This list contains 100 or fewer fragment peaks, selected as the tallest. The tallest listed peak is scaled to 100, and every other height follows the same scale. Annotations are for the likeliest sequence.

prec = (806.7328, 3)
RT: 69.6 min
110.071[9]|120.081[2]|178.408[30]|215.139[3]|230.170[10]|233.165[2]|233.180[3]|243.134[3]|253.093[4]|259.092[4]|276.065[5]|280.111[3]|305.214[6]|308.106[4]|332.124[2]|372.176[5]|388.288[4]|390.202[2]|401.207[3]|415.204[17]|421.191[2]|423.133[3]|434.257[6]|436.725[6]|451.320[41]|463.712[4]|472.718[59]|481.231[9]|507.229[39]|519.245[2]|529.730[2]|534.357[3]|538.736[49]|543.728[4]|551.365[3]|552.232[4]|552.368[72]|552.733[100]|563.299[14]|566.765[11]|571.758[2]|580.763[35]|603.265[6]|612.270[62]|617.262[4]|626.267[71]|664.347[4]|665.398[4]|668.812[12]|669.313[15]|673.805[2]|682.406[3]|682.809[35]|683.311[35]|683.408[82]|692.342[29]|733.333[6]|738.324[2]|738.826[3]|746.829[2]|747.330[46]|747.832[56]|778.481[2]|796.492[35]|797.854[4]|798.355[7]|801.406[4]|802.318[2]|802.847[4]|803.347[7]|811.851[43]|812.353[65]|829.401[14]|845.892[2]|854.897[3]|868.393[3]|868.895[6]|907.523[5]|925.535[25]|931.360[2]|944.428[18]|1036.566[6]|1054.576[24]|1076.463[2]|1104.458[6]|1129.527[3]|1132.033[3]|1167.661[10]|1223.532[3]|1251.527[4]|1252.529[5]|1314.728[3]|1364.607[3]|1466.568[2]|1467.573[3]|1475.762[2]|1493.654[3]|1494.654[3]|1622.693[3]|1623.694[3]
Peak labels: 451.32 y1 +K[TMTpro] | 552.37 y2 +T | 683.41 y3 +M | 796.49 y4 +I | 925.54 y5 +E | 1054.58 y6 +E | 1167.66 y7 +L | 1314.73 y8 +F | 434.26 b1 +[TMTpro]-E | 563.30 b2 +E | 692.34 b3 +E | 829.40 b4 +H | 415.20 b4^2 | 944.43 b5 +D | 472.72 b5^2 | 1104.46 b6 +C[Carbamidomethyl] | 552.73 b6^2 | 1251.53 b7 +F | 626.27 b7^2 | 1364.61 b8 +L | 682.81 b8^2 | 1493.65 b9 +E | 747.33 b9^2 | 1622.69 b10 +E | 811.85 b10^2 | 868.39 b11^2 +I | 534.36 y2-H2O | 665.40 y3-H2O | 778.48 y4-H2O | 907.52 y5-H2O | 1036.57 y6-H2O | 463.71 b5-H2O^2 | 543.73 b6-H2O^2 | 617.26 b7-H2O^2 | 673.81 b8-H2O^2 | 738.32 b9-H2O^2 | 802.85 b10-H2O^2 | 664.35 a3 | 801.41 a4 | 1076.46 a6 | 1223.53 a7 | 215.14 internal LE-CO | 243.13 internal LE | 253.09 internal HD | 259.09 internal EE | 276.07 internal DC[Carbamidomethyl] | 280.11 internal C[Carbamidomethyl]F-CO | 308.11 internal C[Carbamidomethyl]F | 372.18 internal LEE | 390.20 internal FLE | 421.19 internal C[Carbamidomethyl]FL | 423.13 internal DC[Carbamidomethyl]F | 519.25 internal FLEE | 110.07 Imm-H | 120.08 Imm-F | 305.21 whole tag | 683.31 b8^2 13C | 738.83 b9-H2O^2 13C | 747.83 b9^2 13C | 803.35 b10-H2O^2 13C | 812.35 b10^2 13C | 1252.53 b7 13C | 1494.65 b9 13C | 1623.69 b10 13C
Proposed peptide: [TMTpro]-EEEHDC[Carbamidomethyl]FLEEIMTK[TMTpro]
Estimated probability: 0.99
Modifications: a TMTpro tag on the N-terminus, carbamidomethylation on C6 and a TMTpro tag on K14
Calculated mass: 2417.1740 Da
Mass error: +1.1 ppm
Share of listed intensity explained: 75%
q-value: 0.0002
Protein match: Inosine-5'-monophosphate dehydrogenase 2 (IMPDH2, P12268)
Location: 168-181
Precursor neutral mass: 2417.177 Da

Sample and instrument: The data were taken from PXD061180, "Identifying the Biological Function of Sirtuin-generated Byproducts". Biological source: Homo sapiens. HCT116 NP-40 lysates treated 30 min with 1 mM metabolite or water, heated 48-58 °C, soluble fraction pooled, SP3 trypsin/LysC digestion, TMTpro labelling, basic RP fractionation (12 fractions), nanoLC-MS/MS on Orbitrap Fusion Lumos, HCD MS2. Sample details: strain: HCT116; material: cell lysate; extract: soluble fraction after 48-58 °C heat gradient; multiplexed treatments: water control, O-acetyl-ADP-ribose, ADP-ribose, nicotinamide, NAD, AMP (1 mM each). Enzyme used for proteolysis: trypsin. The spectra come from Orbitrap Fusion Lumos, and fragmentation was by HCD.